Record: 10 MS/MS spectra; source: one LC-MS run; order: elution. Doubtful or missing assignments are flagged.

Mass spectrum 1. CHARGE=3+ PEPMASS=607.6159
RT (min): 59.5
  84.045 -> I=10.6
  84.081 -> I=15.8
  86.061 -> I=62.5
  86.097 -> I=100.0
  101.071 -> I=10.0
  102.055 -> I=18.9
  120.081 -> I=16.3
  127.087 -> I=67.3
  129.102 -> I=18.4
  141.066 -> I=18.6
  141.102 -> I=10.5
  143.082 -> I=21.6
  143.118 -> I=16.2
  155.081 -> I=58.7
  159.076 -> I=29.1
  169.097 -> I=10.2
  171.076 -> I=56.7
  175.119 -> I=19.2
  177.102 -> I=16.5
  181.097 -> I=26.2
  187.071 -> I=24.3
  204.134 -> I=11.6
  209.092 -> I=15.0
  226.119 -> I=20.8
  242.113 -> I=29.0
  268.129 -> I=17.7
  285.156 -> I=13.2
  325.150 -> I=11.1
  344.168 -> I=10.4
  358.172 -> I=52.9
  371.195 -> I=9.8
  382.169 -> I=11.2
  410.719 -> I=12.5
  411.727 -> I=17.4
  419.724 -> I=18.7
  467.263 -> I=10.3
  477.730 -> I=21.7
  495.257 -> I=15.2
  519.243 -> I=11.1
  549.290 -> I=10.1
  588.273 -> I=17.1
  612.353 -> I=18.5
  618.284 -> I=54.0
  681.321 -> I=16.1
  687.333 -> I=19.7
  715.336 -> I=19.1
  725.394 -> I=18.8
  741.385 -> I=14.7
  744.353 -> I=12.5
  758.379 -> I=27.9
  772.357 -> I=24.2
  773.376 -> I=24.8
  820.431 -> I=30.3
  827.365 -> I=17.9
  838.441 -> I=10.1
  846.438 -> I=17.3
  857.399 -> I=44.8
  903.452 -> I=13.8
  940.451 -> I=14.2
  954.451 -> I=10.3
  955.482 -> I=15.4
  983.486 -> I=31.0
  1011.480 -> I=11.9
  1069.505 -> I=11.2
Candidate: GEPGSVGPQ(+0.98)GPPGPSGEEGK
Reliability: likely
Lower-ranked matches: GEPGSVGPQGPPGPSGEEGK picked at isotope +1, long shot
Either deamidation, or the instrument picked a heavier isotope.
Observed mass: 1819.826 Da
Fragment assignments, taking the likeliest candidate:
204.13,y2+
519.24,y5+
857.40,y9+
954.45,y10+
477.73,y10++
1011.48,y11+
187.07,b2+
681.32,b8+
129.10,y1-H2O+
159.08,a2+
84.05,imm E-H2O
84.08,imm K-NH3
102.06,imm E

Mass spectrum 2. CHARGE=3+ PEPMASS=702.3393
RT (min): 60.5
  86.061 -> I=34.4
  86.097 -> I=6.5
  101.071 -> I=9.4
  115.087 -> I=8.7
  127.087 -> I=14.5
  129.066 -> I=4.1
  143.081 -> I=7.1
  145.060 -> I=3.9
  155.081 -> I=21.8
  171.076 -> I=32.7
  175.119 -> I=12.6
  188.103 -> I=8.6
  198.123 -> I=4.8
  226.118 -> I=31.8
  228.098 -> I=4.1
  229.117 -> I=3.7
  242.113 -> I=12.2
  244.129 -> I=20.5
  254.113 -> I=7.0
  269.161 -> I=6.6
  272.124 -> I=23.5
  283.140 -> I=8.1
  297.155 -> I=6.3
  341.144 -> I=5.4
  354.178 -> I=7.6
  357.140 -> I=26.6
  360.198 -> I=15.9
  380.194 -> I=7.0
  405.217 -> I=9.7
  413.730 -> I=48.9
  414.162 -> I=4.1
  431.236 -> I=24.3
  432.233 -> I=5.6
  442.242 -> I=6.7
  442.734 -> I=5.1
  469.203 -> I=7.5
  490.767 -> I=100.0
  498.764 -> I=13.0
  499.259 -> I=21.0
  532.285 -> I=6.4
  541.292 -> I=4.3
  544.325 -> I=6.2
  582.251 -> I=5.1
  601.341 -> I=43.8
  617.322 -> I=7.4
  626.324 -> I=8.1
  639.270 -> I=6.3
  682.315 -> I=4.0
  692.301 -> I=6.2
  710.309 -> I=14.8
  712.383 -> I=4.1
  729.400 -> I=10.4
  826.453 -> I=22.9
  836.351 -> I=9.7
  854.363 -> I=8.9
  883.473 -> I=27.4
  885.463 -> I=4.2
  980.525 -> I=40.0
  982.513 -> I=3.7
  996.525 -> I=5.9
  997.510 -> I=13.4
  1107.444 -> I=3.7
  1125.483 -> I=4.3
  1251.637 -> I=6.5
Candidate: GSPGSDGPAGAP(+15.99)GTPGPQGIAGQR
Reliability: likely
Observed mass: 2103.996 Da
Fragment assignments:
175.12,y1+
360.20,y3+
431.24,y4+
544.33,y5+
601.34,y6+
729.40,y7+
826.45,y8+
413.73,y8++
883.47,y9+
442.24,y9++
980.53,y10+
490.77,y10++
541.29,y11++
1251.64,y13+
626.32,y13++
145.06,b2+
242.11,b3+
854.36,b11+
1125.48,b14+
405.22,y8-NH3++
532.29,y11-H2O++
617.32,y13-H2O++
836.35,b11-H2O+
127.09,internal PG-CO
129.07,internal AG
143.08,internal P(+15.99)G-CO
155.08,internal PG
171.08,internal P(+15.99)G
198.12,internal PQ-CO
226.12,internal PQ
254.11,internal P(+15.99)GT-H2O
272.12,internal P(+15.99)GT
283.14,internal GPQ
297.16,internal PAGA
341.14,internal DGPA
357.14,internal PGSD
380.19,internal PGPQ
414.16,internal PGSDG
86.10,imm L/I
101.07,imm Q

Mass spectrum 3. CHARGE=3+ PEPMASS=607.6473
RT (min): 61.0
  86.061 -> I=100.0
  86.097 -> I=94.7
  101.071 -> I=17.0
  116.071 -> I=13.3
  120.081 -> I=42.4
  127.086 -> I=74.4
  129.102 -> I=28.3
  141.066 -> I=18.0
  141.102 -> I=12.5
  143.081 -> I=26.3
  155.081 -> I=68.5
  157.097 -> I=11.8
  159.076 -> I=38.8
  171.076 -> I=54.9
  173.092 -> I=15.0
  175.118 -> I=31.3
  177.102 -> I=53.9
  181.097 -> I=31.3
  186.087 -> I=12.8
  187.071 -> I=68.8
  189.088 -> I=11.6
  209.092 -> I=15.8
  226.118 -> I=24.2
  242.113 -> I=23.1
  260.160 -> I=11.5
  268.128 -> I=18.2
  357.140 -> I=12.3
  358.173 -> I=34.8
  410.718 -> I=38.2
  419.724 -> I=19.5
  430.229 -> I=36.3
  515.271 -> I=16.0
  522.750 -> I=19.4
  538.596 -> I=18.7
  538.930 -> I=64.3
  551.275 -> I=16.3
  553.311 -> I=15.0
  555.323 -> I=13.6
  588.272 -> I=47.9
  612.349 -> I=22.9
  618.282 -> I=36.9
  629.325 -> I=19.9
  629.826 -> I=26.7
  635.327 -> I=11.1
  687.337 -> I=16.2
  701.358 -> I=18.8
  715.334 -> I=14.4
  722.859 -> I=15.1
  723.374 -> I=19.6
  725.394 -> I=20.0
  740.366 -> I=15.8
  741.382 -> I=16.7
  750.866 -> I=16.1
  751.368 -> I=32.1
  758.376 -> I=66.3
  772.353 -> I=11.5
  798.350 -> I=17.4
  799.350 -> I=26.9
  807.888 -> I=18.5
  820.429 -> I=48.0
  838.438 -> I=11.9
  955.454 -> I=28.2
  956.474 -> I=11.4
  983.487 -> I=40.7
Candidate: RGSTGEIGPAGP(+15.99)P(+15.99)GPP(+15.99)GLR
Reliability: long shot
Observed mass: 1819.920 Da
Fragment assignments:
175.12,y1+
555.32,y5+
612.35,y6+
725.39,y7+
838.44,y8+
419.72,y8++
588.27,b6+
701.36,b7+
758.38,b8+
983.49,b11+
740.37,b8-H2O+
226.12,internal GPA
242.11,internal AGP(+15.99)
268.13,internal P(+15.99)GP
86.10,imm L/I

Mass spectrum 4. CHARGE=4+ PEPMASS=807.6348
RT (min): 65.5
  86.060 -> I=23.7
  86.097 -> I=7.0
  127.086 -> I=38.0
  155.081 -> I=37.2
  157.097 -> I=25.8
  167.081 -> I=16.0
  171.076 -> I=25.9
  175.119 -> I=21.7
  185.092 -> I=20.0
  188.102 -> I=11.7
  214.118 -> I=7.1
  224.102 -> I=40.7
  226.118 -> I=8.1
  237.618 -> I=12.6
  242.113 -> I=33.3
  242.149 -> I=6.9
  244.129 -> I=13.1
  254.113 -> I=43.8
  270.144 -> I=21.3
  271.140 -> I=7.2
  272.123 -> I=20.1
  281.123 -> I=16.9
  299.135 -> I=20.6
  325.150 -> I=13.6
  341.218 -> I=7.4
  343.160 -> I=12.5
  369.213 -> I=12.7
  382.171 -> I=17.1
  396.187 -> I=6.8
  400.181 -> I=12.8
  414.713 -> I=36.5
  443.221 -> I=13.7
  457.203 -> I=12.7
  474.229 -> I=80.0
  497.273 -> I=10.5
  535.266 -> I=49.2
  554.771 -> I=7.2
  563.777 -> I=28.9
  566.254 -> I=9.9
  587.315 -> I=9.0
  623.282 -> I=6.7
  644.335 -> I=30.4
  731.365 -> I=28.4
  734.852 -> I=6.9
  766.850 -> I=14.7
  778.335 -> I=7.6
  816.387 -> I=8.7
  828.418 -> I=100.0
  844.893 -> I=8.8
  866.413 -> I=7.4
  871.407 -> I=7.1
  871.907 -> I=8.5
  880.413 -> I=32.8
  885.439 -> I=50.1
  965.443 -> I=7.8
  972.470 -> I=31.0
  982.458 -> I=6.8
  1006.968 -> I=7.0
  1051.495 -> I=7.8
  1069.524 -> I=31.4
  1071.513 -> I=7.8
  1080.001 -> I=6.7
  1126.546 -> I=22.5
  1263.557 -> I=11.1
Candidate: GPSGPP(+15.99)GPDGNKGEP(+15.99)GVVGAP(+15.99)GTAGPSGPSGLP(+15.99)GER
Reliability: likely
Observed mass: 3226.510 Da
Fragment assignments:
175.12,y1+
474.23,y4+
237.62,y4++
587.32,y5+
644.34,y6+
731.37,y7+
828.42,y8+
414.71,y8++
885.44,y9+
443.22,y9++
972.47,y10+
1069.52,y11+
535.27,y11++
1126.55,y12+
563.78,y12++
734.85,y16++
155.08,b2+
242.11,b3+
299.14,b4+
396.19,b5+
566.25,b7+
778.34,b9+
1263.56,b14+
766.85,b17++
816.39,b18++
844.89,b19++
880.41,b20++
965.44,b22++
1051.50,b24++
1080.00,b25++
457.20,y4-NH3+
554.77,y12-H2O++
224.10,b3-H2O+
281.12,b4-H2O+
623.28,b14-H2O++
871.41,b20-H2O++
871.91,b20-NH3++
1006.97,b23-H2O++
127.09,a2+
214.12,a3+
271.14,a4+
157.10,internal GV
167.08,internal PS-H2O
171.08,internal P(+15.99)G
185.09,internal PS
226.12,internal AGP
254.11,internal P(+15.99)GT-H2O
270.14,internal P(+15.99)GV
272.12,internal P(+15.99)GT
325.15,internal GPP(+15.99)G
343.16,internal AP(+15.99)GT
369.21,internal P(+15.99)GVV
400.18,internal P(+15.99)GTAG
497.27,internal P(+15.99)GVVGA
86.10,imm L/I

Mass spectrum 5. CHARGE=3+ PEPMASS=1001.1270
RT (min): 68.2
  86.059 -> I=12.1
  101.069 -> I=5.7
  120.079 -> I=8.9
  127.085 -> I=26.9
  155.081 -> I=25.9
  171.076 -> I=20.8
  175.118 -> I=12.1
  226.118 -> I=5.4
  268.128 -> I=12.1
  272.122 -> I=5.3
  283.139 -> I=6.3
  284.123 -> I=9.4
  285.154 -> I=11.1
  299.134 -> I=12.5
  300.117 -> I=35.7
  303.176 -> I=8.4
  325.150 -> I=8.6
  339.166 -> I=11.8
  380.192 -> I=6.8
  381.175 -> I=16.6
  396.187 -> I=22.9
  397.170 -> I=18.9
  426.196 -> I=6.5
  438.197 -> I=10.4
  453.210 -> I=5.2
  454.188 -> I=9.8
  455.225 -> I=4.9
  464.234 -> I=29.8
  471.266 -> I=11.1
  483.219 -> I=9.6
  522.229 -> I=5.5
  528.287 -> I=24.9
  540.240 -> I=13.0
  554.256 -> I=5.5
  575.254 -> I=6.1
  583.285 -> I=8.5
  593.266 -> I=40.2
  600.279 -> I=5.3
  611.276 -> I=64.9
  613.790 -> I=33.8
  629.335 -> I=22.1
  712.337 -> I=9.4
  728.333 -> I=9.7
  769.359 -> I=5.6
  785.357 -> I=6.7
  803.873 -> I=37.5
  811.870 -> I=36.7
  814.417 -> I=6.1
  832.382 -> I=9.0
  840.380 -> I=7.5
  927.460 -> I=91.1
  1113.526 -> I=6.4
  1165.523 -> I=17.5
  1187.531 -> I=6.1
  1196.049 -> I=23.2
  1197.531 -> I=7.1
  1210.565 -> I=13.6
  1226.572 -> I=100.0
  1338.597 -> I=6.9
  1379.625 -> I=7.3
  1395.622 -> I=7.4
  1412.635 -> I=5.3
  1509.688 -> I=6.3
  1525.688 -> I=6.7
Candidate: GPP(+15.99)GASGAP(+15.99)GPQGFQGPPGEP(+15.99)GEP(+15.99)GQTGPAGAR
Reliability: toss-up
Observed mass: 3000.359 Da
Fragment assignments:
175.12,y1+
303.18,y3+
471.27,y5+
528.29,y6+
629.34,y7+
814.42,y9+
927.46,y10+
464.23,y10++
1113.53,y12+
1226.57,y13+
613.79,y13++
1412.64,y15+
1509.69,y16+
803.87,y17++
832.38,y18++
1196.05,y25++
155.08,b2+
268.13,b3+
325.15,b4+
396.19,b5+
483.22,b6+
540.24,b7+
611.28,b8+
1338.60,b15+
1395.62,b16+
455.23,y10-H2O++
1187.53,y25-NH3++
522.23,b7-H2O+
593.27,b8-H2O+
127.09,a2+
583.29,a8+
171.08,internal P(+15.99)G
226.12,internal PQ
283.14,internal GPQ
284.12,internal PGE
299.13,internal P(+15.99)GQ
300.12,internal GEP(+15.99)
339.17,internal PP(+15.99)GA
380.19,internal QGPP
381.18,internal PPGE
397.17,internal PGEP(+15.99)
426.20,internal PP(+15.99)GAS
453.21,internal P(+15.99)GPQG
454.19,internal PGEP(+15.99)G
554.26,internal P(+15.99)GQTGP
600.28,internal P(+15.99)GPQGF
101.07,imm Q
120.08,imm F

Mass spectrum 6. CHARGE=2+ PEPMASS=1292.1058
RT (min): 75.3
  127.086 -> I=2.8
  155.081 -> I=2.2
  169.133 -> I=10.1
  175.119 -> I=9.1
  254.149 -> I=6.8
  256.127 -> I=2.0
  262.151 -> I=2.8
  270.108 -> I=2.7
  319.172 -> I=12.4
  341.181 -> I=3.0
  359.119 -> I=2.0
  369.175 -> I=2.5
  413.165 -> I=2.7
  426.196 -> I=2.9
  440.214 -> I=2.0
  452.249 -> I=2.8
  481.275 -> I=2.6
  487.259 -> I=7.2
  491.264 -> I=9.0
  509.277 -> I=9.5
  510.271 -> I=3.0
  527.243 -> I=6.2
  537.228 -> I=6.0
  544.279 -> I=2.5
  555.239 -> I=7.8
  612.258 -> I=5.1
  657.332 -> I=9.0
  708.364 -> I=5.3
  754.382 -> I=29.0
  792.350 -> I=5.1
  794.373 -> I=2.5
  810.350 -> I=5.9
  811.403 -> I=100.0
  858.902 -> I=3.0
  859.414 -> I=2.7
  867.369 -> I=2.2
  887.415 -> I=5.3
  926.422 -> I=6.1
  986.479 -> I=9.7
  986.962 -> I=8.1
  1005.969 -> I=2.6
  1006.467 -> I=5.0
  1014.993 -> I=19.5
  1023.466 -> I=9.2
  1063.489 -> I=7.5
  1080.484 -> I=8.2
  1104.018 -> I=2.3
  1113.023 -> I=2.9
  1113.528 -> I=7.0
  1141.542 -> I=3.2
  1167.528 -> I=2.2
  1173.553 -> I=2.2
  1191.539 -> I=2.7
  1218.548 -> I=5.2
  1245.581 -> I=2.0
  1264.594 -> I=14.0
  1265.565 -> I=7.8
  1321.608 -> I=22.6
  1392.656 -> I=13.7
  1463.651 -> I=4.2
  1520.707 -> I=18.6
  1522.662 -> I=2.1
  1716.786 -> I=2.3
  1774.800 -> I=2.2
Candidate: GEN(+0.98)GPVGPTGPVGSAGPSGPN(+0.98)GPPGPAGSR
Reliability: likely
Lower-ranked matches: GEN(+0.98)GPVGPTGPVGASGPSGPN(+0.98)GPPGPAGSR, long shot
The peaks leave doubt about the order of one residue pair.
Observed mass: 2582.197 Da
Fragment assignments, taking the likeliest candidate:
175.12,y1+
262.15,y2+
319.17,y3+
487.26,y5+
544.28,y6+
1463.65,y17+
1520.71,y18+
1716.79,y20+
858.90,y20++
887.42,y21++
986.48,y23++
1014.99,y24++
1113.02,y26++
1141.54,y27++
359.12,b4+
555.24,b6+
612.26,b7+
810.35,b9+
867.37,b10+
1063.49,b12+
1005.97,y24-H2O++
1006.47,y24-NH3++
1104.02,y26-H2O++
537.23,b6-H2O+
792.35,b9-H2O+
527.24,a6+
254.15,internal GPV
256.13,internal GPT
270.11,internal N(+0.98)GP
341.18,internal PVGS
369.18,internal N(+0.98)GPV
452.25,internal PVGPT
1113.53,y26++ isotope

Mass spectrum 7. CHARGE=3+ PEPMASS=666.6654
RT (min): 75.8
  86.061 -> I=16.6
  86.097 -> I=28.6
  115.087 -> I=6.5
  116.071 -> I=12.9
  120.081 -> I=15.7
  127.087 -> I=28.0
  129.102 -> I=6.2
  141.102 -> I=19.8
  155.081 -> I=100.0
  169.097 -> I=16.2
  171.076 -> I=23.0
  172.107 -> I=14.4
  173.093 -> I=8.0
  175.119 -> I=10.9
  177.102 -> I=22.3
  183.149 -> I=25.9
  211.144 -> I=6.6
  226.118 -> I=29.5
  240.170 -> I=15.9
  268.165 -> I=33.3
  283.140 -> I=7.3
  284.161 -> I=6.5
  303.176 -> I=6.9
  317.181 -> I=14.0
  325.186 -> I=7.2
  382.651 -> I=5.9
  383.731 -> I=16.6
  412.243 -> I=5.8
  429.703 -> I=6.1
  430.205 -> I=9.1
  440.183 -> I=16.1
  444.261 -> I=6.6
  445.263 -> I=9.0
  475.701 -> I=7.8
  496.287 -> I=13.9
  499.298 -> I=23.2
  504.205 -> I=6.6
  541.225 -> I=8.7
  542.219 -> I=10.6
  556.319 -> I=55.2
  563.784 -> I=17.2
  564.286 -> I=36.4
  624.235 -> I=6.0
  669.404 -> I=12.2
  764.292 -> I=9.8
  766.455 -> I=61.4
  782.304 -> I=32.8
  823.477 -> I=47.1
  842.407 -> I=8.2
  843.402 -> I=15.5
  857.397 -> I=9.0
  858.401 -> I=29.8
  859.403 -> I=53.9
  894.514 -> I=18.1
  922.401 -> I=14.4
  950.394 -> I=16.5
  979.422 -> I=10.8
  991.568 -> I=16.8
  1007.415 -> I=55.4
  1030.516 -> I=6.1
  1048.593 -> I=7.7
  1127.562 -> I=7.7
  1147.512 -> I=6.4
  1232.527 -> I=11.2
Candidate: SGDRGETGPAGPAGPIGPVGAR + a sodium ion in place of a proton (+21.982 Da) (site open)
Reliability: very likely
Observed mass: 1996.974 Da
Fragment assignments:
175.12,y1+
303.18,y3+
499.30,y5+
556.32,y6+
669.40,y7+
766.46,y8+
383.73,y8++
823.48,y9+
412.24,y9++
894.51,y10+
991.57,y11+
496.29,y11++
1048.59,y12+
624.24,b6+
782.30,b8+
440.18,b9++
950.39,b10+
475.70,b10++
1007.42,b11+
1232.53,b14+
764.29,b8-H2O+
382.65,b8-H2O++
922.40,a10+
979.42,a11+
127.09,internal GP-CO
141.10,internal PA-CO
155.08,internal GP
169.10,internal PA
183.15,internal PI-CO
211.14,internal PI
226.12,internal GPA
268.17,internal GPI
283.14,internal GPAG
325.19,internal GPIG
86.10,imm L/I

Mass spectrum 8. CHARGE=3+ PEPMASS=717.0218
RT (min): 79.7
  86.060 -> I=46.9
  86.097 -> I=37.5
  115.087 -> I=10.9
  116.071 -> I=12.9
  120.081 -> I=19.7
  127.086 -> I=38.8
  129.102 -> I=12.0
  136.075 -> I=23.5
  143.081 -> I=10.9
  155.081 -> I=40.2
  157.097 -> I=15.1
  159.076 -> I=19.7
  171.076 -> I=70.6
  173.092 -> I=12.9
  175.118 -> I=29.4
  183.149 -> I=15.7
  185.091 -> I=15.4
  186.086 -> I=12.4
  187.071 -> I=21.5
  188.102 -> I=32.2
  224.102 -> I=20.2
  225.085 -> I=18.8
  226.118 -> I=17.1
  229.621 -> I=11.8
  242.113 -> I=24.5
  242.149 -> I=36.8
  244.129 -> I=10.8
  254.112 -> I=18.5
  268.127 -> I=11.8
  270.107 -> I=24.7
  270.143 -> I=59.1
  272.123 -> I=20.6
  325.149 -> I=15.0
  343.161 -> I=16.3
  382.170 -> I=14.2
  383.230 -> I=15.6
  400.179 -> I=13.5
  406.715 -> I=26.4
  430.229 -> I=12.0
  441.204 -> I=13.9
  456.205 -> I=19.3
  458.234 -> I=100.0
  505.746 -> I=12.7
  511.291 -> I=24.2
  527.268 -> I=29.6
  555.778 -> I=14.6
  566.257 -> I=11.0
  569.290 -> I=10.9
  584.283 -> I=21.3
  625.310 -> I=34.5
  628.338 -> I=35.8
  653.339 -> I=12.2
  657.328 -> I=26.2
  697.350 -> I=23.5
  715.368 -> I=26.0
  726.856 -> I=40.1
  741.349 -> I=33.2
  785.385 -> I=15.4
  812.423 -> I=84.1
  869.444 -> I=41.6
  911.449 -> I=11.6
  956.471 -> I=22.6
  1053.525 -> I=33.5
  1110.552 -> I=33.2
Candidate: GEP(+15.99)GVIGAP(+15.99)GTAGPSGPSGIPGER
Reliability: long shot
Lower-ranked matches: GEP(+15.99)GVLGAP(+15.99)GTAGPSGPSGLPGER, long shot
These differ only by I and L, which have the same mass.
Observed mass: 2148.044 Da
Fragment assignments, taking the likeliest candidate:
175.12,y1+
458.23,y4+
229.62,y4++
628.34,y6+
715.37,y7+
812.42,y8+
406.72,y8++
869.44,y9+
956.47,y10+
1053.53,y11+
527.27,y11++
1110.55,y12+
555.78,y12++
726.86,y16++
187.07,b2+
456.21,b5+
569.29,b6+
697.35,b8+
441.20,y4-NH3+
159.08,a2+
272.12,a3+
127.09,internal GP-CO
129.10,internal GV-CO
143.08,internal P(+15.99)G-CO
155.08,internal GP
157.10,internal GV
171.08,internal P(+15.99)G
173.09,internal TA
185.09,internal AP(+15.99)
226.12,internal AGP
242.11,internal GAP(+15.99)
242.15,internal IGA
270.14,internal P(+15.99)GV
343.16,internal AP(+15.99)GT
383.23,internal P(+15.99)GVI
400.18,internal P(+15.99)GTAG
86.10,imm L/I

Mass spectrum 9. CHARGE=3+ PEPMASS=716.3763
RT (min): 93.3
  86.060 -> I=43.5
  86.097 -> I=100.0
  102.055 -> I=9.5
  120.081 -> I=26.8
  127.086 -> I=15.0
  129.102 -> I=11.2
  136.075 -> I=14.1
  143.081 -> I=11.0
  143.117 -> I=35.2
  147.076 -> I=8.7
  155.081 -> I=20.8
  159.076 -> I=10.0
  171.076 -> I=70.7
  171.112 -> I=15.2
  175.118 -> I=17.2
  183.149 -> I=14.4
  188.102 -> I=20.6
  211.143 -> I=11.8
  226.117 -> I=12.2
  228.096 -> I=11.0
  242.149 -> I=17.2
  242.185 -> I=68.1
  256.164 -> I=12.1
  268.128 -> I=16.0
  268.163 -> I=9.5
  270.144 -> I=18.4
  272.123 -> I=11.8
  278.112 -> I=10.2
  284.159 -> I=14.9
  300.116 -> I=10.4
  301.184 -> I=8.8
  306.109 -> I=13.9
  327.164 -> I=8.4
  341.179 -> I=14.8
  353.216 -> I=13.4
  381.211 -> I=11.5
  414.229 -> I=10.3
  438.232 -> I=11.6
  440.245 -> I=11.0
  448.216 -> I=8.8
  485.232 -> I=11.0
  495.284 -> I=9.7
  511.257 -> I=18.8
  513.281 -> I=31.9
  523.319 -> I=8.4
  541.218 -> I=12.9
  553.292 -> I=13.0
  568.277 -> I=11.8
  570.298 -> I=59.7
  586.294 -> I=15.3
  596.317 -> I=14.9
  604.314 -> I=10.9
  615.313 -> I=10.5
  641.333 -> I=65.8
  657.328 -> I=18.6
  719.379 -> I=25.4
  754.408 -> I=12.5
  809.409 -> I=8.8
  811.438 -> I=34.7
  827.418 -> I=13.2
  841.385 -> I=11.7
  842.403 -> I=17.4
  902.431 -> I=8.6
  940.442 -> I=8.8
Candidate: GLP(+15.99)GVAGSVGEP(+15.99)GP(+15.99)LGIAGPP(+15.99)GAR
Reliability: long shot
Observed mass: 2146.107 Da
Fragment assignments:
175.12,y1+
513.28,y5+
570.30,y6+
641.33,y7+
604.31,y13++
171.11,b2+
284.16,b3+
341.18,b4+
440.25,b5+
754.41,b9+
811.44,b10+
143.12,a2+
256.16,a3+
226.12,internal AGP
242.15,internal GIA
268.13,internal GPP(+15.99)
270.14,internal P(+15.99)GV
300.12,internal GEP(+15.99)
485.23,internal P(+15.99)GVAGS
86.10,imm L/I
102.06,imm E

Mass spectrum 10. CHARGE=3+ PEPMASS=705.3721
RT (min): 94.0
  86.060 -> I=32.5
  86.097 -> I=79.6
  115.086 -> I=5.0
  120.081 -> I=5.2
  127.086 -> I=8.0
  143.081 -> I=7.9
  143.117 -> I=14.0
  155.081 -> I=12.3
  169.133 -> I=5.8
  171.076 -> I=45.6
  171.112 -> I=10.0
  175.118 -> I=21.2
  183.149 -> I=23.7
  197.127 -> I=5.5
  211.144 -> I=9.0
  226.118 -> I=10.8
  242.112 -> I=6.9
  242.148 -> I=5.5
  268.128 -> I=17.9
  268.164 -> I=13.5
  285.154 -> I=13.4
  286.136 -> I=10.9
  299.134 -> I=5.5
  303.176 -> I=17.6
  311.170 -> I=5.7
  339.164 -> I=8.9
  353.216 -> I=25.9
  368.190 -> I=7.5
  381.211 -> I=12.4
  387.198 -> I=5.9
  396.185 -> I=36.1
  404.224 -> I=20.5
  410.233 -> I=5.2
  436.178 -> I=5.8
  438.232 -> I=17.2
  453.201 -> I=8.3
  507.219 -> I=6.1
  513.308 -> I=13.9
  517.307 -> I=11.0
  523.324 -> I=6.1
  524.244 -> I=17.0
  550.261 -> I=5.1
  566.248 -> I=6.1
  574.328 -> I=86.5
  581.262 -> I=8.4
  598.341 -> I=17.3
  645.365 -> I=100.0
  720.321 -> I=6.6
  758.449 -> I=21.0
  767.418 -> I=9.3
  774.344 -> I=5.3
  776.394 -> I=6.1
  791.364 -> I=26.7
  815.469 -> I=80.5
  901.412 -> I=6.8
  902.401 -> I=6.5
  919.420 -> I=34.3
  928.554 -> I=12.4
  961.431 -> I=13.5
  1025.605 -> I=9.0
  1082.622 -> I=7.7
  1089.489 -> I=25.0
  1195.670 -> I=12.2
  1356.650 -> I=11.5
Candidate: GSPGPQGPP(+15.99)GAP(+15.99)GPLGIAGITGAR
Reliability: likely
Observed mass: 2113.094 Da
Fragment assignments:
175.12,y1+
303.18,y3+
404.22,y4+
517.31,y5+
574.33,y6+
645.37,y7+
758.45,y8+
815.47,y9+
928.55,y10+
1025.61,y11+
513.31,y11++
1082.62,y12+
1195.67,y13+
598.34,y13++
767.42,y17++
242.11,b3+
299.13,b4+
396.19,b5+
524.24,b6+
581.26,b7+
791.36,b9+
919.42,b11+
1089.49,b13+
1356.65,b16+
387.20,y4-NH3+
507.22,b6-NH3+
774.34,b9-NH3+
901.41,b11-H2O+
902.40,b11-NH3+
368.19,a5+
127.09,internal PG-CO
143.08,internal P(+15.99)G-CO
143.12,internal LG-CO
155.08,internal PG
171.08,internal P(+15.99)G
171.11,internal LG
183.15,internal PL-CO
211.14,internal PL
226.12,internal PQ
242.15,internal GIA
268.13,internal GPP(+15.99)
268.16,internal GPL
339.16,internal SPGP
381.21,internal P(+15.99)GPL
438.23,internal P(+15.99)GPLG
550.26,internal PQGPP(+15.99)G
86.10,imm L/I

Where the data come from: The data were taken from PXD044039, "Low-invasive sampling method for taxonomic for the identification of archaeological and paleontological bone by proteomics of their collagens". The study tests a low-invasive bone sampling method using dermatological skin tape-discs, compared with bag, eraser, swab, buffer and destructive sampling, for collagen-based taxonomic identification of archaeological and paleontological bones. Bone micro-powder is digested and analysed by MALDI FTICR MS and LC-MS/MS. Tape-disc sampling of bone, urea extraction, 10 kDa filter eFASP tryptic digestion (or gelatinization and in-solution trypsin digestion for other sampling methods), C18 desalting; LC-MS/MS on Q Exactive Plus and MALDI FTICR MS. The digest was prepared with trypsin. Instrument | Q Exactive Plus.